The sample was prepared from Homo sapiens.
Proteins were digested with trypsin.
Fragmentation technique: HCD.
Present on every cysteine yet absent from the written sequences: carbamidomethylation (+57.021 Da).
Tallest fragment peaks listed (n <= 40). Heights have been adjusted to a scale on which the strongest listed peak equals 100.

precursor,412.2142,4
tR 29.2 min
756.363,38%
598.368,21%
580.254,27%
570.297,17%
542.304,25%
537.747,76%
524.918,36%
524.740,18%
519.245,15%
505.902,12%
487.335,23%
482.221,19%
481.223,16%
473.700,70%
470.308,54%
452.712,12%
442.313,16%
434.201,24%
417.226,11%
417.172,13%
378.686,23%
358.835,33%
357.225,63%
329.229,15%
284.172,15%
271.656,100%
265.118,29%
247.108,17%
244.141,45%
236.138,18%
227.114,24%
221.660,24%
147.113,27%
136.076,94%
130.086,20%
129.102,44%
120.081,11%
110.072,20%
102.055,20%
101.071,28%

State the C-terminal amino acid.
That is lysine (K).

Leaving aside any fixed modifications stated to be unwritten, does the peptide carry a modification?
No modifications to list.

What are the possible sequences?
SRILQYESEQQHK (firm)

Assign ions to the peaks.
{"Imm-Y": 136.076, "b_3": 357.225, "b_4": 470.308, "b_2": 244.141, "y_1-H2O": 129.102, "y_6": 756.363, "Imm-Q": 101.071, "y_9-NH3^2+": 580.254, "y_1": 147.113, "y_7-H2O^2+": 434.201, "b_2-NH3": 227.114, "y_6^2+": 378.686, "b_5": 598.368, "Imm-E": 102.055, "Imm-H": 110.072, "y_1-NH3": 130.086, "y_8^2+": 524.740, "a_4": 442.313, "a_3": 329.229, "y_2": 284.172}